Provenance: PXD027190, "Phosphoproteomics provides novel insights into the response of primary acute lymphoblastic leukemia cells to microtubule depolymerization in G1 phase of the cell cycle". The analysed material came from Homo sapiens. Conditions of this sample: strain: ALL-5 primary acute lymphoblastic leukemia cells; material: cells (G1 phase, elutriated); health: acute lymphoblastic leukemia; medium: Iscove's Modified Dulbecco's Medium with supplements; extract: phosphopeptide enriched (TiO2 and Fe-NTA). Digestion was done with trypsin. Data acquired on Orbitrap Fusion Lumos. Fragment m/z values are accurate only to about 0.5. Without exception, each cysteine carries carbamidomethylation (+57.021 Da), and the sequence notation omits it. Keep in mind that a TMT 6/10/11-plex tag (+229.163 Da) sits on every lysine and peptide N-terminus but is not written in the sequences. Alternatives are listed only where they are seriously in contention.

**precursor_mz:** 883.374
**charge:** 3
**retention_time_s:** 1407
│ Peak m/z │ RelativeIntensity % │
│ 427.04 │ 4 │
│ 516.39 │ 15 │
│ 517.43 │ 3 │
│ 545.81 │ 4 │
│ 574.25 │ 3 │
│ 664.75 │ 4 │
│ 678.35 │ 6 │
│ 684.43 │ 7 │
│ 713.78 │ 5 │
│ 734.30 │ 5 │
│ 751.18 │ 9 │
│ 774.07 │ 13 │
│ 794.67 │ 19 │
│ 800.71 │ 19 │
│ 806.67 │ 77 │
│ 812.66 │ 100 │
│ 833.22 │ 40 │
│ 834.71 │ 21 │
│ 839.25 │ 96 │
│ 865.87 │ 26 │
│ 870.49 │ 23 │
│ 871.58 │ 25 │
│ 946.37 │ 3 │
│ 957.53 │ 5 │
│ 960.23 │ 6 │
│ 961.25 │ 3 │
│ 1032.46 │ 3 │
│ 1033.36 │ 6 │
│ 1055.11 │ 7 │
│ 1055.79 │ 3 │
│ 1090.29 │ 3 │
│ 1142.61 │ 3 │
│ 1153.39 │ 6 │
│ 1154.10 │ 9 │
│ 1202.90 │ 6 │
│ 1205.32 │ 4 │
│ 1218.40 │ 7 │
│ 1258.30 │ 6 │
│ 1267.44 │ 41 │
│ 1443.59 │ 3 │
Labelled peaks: 516.39 is b4, 517.43 is b4 M+1, 678.35 is y5-H2O, 684.43 is b6, 751.18 is b15^2+, 794.67 is b16^2+, 870.49 is b8, 957.53 is b9, 960.23 is y7, 961.25 is y7 M+1, 1055.11 is b20^2+, 1142.61 is b11, 1153.39 is b22-H3PO4^2+, 1205.32 is y10, 1218.40 is b23-H3PO4^2+, 1267.44 is b23^2+, 1443.59 is b14
Suggested sequence: SAGAPASVSGQDADGSTS(+79.97)PRS(+79.97)QEP
Estimated confidence: toss-up, 55%
Runners-up: SAGAPASVSGQDADGS(+79.97)TS(+79.97)PRSQEP, long shot, 15%; SAGAPASVSGQDADGST(+79.97)S(+79.97)PRSQEP, long shot, 5%
Measured neutral mass: 2647.100 Da